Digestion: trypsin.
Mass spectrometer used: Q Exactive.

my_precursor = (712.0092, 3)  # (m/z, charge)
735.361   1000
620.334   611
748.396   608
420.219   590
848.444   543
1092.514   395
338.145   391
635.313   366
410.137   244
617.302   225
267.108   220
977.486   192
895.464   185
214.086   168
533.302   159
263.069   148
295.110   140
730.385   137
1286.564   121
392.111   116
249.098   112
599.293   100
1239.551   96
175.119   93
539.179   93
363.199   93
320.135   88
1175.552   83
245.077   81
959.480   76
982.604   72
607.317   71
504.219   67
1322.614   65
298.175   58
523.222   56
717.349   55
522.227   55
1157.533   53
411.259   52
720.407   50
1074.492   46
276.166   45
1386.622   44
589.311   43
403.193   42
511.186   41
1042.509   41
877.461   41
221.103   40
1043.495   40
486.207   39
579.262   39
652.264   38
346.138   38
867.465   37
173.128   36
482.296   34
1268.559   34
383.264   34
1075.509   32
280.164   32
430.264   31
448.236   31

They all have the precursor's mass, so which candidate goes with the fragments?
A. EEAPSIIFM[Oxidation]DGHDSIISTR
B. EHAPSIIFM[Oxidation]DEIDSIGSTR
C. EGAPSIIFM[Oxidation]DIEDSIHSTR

Final answer: B, EHAPSIIFM[Oxidation]DEIDSIGSTR.

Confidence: secure
Peaks accounted for:
mz,ion
175.119,y1 +R
276.166,y2 +T
363.199,y3 +S
420.219,y4 +G
533.302,y5 +I
620.334,y6 +S
735.361,y7 +D
848.444,y8 +I
977.486,y9 +E
1092.514,y10 +D
1239.551,y11 +M[Oxidation]
1386.622,y12 +F
267.108,b2 +EH
338.145,b3 +A
522.227,b5 +PS
635.313,b6 +I
748.396,b7 +I
895.464,b8 +F
448.236,b8^2+
1042.509,b9 +M[Oxidation]
1157.533,b10 +D
579.262,b10^2+
1286.564,b11 +E
403.193,y4-NH3
717.349,y7-H2O
959.480,y9-H2O
1175.552,y11-CH4SO
1322.614,y12-CH4SO
249.098,b2-H2O
320.135,b3-H2O
504.219,b5-H2O
617.302,b6-H2O
730.385,b7-H2O
877.461,b8-H2O
1268.559,b11-H2O
607.317,a6
720.407,a7
867.465,a8
245.077,internal DE
263.069,internal M[Oxidation]D
280.164,internal PSI-H2O
295.110,internal FM[Oxidation]
298.175,internal PSI
392.111,internal M[Oxidation]DE
410.137,internal FM[Oxidation]D
411.259,internal PSII
523.222,internal IFM[Oxidation]D
539.179,internal FM[Oxidation]DE